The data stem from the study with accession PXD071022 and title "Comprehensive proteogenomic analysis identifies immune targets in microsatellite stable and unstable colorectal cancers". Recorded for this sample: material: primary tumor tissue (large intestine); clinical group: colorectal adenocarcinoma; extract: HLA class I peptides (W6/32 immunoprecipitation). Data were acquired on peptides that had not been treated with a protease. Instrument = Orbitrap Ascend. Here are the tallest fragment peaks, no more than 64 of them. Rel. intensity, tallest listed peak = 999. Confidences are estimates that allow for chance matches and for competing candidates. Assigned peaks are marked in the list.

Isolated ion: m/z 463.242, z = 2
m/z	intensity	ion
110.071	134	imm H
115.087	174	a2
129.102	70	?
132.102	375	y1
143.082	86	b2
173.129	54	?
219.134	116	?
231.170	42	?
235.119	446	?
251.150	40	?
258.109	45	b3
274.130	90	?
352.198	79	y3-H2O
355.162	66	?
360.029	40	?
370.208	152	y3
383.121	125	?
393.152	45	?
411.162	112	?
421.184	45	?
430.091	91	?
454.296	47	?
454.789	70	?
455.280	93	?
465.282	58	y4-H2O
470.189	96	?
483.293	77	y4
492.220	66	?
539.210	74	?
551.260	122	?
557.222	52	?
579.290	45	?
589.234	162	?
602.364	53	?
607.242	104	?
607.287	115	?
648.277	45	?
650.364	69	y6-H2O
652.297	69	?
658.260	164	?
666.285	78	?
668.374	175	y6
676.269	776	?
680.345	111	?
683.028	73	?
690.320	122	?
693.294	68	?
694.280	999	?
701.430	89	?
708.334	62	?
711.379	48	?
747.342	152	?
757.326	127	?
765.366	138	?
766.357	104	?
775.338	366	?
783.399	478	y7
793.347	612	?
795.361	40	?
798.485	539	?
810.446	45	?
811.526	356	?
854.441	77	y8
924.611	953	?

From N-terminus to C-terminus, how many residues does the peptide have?
Peptide length = 9 residues.

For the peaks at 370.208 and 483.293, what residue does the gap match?
Measured gap 113.085 versus residue mass 113.084: a match to leucine or isoleucine (L/I).

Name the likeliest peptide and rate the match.
AADGQLHTL [99%]
Probable second peptide in the scan: HPGEADSVL [z=2] - y2 (231.170), b2 (235.119), b4 (421.184), b5 (492.220), b7 (694.280), b8 (793.347)